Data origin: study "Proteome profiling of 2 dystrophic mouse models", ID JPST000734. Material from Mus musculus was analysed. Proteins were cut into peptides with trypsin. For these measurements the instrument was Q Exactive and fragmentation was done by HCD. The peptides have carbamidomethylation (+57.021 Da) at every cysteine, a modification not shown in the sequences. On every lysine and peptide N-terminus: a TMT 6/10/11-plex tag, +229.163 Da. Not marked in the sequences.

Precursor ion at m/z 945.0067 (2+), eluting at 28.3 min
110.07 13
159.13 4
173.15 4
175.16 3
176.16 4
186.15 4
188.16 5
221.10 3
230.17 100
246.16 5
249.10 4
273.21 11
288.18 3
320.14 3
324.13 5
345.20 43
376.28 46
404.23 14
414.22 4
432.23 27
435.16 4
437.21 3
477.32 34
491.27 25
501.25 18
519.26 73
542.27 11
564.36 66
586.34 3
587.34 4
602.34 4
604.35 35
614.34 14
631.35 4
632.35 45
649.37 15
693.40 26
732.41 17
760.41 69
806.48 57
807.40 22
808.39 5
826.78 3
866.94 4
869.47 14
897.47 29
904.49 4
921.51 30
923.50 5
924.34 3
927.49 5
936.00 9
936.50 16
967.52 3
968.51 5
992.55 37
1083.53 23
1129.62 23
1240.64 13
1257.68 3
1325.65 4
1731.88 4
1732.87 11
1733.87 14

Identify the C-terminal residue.
K, that is, lysine.

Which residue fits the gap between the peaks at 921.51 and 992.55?
Between the peaks lies a gap of 71.04, matching alanine (A), for which the residue mass is 71.04.

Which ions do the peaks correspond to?
376.28: y1, 477.32: y2, 564.36: y3, 693.40: y4, 806.48: y5, 921.51: y6, 992.55: y7, 1129.62: y8, 1257.68: y9, 345.20: b1, 432.23: b2, 519.26: b3, 632.35: b4, 760.41: b5, 897.47: b6, 968.51: b7, 1083.53: b8, 542.27: b8++, 1325.65: b10, 904.49: y6-NH3, 1240.64: y9-NH3, 414.22: b2-H2O, 501.25: b3-H2O, 614.34: b4-H2O, 404.23: a2, 491.27: a3, 604.35: a4, 732.41: a5, 869.47: a6, 936.00: p-H2O++, 936.50: p-NH3++, 324.13: HAD internal, 437.21: HADL internal, 110.07: immonium H, 230.17: cleaved tag

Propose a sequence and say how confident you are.
DSSIQHADLESTK
Conf.: very high, 99%

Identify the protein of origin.
Myocilin (Myoc, O70624), residues 63 to 75; it is shared, with other genes numbering 1.

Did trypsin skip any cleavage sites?
Zero missed sites.

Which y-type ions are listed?
y1, y2, y3, y4, y5, y6, y7, y8 and y9.